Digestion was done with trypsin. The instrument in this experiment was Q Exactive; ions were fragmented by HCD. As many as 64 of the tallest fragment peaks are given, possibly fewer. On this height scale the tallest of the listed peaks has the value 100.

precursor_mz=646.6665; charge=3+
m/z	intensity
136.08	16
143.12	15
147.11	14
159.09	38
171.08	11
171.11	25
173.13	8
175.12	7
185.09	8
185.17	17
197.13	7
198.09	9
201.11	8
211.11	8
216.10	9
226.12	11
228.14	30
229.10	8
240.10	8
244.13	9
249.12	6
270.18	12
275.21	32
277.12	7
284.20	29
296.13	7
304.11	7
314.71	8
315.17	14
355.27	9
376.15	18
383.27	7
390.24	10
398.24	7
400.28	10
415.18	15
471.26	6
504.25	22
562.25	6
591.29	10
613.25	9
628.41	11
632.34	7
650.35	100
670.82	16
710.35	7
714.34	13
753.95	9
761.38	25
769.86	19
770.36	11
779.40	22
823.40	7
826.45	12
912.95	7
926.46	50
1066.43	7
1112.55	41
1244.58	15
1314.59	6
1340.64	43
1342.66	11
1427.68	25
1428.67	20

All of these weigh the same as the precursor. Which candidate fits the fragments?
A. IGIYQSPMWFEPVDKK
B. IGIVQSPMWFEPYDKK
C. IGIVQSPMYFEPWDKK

The answer is IGIVQSPMWFEPYDKK, option B.

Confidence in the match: 0.99
What each peak is:
ion	m/z
y1	147.11
y2	275.21
y3	390.24
y5	650.35
y6	779.40
y7	926.46
y8	1112.55
y10	1340.64
y10^2	670.82
y11	1427.68
y11^2	714.34
y15^2	912.95
b2	171.11
b3	284.20
b4	383.27
b8	826.45
y5-H2O	632.34
y6-H2O	761.38
y12-NH3^2	769.86
a2	143.12
a4	355.27
int. SP	185.09
int. QS-H2O	198.09
int. PM-CO	201.11
int. QS	216.10
int. VQ	228.14
int. PM	229.10
int. DK	244.13
int. FE-CO	249.12
int. GIV	270.18
int. FE	277.12
int. VQS	315.17
int. PYD	376.15
int. GIVQ	398.24
int. PMW	415.18
int. PYDK	504.25
int. PMWF	562.25
imm(Y)	136.08
imm(W)	159.09